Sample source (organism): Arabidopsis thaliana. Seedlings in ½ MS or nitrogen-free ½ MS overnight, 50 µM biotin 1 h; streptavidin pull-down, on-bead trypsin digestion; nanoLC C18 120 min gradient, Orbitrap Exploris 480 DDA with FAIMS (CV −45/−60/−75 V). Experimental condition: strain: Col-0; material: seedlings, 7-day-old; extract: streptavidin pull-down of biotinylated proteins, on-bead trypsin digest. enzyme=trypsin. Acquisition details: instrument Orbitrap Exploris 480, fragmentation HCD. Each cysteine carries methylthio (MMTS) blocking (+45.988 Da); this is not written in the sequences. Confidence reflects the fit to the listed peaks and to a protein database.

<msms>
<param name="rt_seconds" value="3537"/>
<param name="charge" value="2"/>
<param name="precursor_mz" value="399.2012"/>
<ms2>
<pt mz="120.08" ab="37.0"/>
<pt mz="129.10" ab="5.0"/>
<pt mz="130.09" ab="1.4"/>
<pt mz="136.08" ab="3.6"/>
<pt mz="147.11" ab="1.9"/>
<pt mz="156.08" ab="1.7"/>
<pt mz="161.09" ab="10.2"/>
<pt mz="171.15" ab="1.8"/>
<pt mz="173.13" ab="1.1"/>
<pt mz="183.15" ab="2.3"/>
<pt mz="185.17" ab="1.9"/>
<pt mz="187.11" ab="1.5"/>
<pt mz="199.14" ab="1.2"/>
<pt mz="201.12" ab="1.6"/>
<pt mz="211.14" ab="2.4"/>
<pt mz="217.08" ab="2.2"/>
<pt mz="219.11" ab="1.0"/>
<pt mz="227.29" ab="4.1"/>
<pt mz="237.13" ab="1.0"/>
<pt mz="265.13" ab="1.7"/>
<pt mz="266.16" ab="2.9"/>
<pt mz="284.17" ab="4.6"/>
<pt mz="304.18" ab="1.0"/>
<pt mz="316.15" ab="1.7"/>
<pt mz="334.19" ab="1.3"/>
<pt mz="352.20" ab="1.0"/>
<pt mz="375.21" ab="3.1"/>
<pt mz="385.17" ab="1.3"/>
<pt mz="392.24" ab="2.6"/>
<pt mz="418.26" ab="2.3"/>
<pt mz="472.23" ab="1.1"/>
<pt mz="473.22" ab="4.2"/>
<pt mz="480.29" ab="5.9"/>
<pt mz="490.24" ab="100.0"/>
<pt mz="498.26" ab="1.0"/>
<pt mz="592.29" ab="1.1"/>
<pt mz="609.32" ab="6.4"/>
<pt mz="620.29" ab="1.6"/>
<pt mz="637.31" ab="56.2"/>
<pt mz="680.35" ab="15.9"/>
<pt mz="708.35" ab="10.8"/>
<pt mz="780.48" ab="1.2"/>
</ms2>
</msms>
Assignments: {"y2 +AA": 161.09, "b2 +RF": 304.18, "b3 +A": 375.21, "b4 +D": 490.24, "b5 +F": 637.31, "b6 +A": 708.35, "b4-H2O": 472.23, "b4-NH3": 473.22, "b5-NH3": 620.29, "a5": 609.32, "a6": 680.35, "int(FA)": 219.11, "immonium F": 120.08}
What it could be:
- RFADFAA - 0.98
Modified residues: none; Theoretical neutral mass: 796.3868 Da; Share of listed intensity explained: 80%; Backbone bonds with an ion: 5 of 6; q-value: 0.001; From protein: Phragmoplastin DRP1C (DRP1C, Q8LF21); Taxon: Arabidopsis thaliana; Residues whose order the peaks leave open: R1-F2